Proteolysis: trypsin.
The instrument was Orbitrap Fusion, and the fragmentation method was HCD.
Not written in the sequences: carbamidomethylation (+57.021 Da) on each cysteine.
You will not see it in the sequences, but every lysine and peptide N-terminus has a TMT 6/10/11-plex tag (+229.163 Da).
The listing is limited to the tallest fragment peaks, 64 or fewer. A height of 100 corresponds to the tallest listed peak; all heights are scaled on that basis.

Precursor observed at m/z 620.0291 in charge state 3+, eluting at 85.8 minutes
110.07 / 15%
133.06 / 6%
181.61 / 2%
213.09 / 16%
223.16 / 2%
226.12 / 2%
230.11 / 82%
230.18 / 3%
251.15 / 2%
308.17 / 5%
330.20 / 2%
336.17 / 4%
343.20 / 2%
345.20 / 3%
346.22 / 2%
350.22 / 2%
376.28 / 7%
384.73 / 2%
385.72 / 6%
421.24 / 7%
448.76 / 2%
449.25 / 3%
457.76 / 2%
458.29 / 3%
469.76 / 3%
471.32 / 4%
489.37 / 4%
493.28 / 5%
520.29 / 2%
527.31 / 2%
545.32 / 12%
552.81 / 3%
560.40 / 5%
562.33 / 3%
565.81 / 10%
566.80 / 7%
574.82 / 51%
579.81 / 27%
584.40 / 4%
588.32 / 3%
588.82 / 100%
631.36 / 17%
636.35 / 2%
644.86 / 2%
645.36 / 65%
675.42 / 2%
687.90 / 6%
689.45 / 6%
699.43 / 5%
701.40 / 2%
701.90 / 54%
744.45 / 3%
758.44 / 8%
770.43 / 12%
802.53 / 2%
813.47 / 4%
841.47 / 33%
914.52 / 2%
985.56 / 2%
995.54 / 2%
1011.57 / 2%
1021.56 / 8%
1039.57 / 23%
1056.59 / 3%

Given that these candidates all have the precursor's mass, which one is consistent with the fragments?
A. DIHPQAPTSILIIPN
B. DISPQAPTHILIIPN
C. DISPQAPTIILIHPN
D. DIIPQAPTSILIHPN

The peptide is DISPQAPTHILIIPN (B).

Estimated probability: 0.99
Peak labels: b9^2 = 588.82; y2 = 230.11; b10^2 = 645.36; b11^2 = 701.90; b6 = 841.47; b9-H2O^2 = 579.81; b8 = 1039.57; y2-NH3 = 213.09; immonium H = 110.07; b5 = 770.43; b3 = 545.32; b8-H2O = 1021.56; b12^2 = 758.44; y1 = 133.06; a6 = 813.47; PTH internal = 336.17; b2 = 458.29; PTHI internal = 449.25; PTHIL internal = 562.33; b1 = 345.20; PQ internal = 226.12; a8 = 1011.57; HI internal = 251.15; b10-H2O^2 = 636.35; y3 = 343.20; PTHILI internal = 675.42; HI-CO internal = 223.16; b3-H2O = 527.31